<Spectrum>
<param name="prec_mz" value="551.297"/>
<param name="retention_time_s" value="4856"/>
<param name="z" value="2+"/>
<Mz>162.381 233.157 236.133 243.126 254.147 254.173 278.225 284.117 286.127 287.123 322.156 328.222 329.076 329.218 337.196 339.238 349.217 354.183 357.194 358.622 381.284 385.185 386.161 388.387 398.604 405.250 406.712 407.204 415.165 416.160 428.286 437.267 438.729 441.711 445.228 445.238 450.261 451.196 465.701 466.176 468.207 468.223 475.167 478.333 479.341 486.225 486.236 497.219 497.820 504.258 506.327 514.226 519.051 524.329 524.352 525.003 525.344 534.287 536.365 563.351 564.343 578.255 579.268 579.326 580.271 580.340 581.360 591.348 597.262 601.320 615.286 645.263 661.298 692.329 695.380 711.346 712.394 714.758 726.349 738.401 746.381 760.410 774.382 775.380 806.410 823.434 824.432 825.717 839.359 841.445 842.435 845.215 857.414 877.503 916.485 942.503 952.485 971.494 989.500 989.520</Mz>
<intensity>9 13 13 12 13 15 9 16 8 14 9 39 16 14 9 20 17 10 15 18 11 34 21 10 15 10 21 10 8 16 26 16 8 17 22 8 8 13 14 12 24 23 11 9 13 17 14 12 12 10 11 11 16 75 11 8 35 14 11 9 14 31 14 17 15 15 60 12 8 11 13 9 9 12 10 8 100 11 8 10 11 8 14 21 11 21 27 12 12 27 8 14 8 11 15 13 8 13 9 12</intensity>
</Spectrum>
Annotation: {"328.22": "y(3) +LT[Dehydrated]L", "524.35": "y(5) +PV", "581.36": "y(6) +G", "712.39": "y(7) +M", "841.45": "y(8) +E", "578.26": "b(5)", "774.38": "b(7) +PV", "506.33": "y(5)-H2O", "563.35": "y(6)-H2O", "823.43": "y(8)-H2O", "952.49": "b(9)-H2O", "254.15": "int(GPV)", "415.17": "int(EMGP)"}
Suggested sequence: IFEMGPVLT[Dehydrated]L
Assignment confidence: weak, 45%
Other possibilities: IFEMGPVIT[Dehydrated]L - weak, 45%
Leucine and isoleucine cannot be told apart here.
Neutral mass: 1100.579 Da

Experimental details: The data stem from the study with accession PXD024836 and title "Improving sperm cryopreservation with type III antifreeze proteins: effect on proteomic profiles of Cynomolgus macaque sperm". The protease here was trypsin. MS/MS acquired on timsTOF Pro.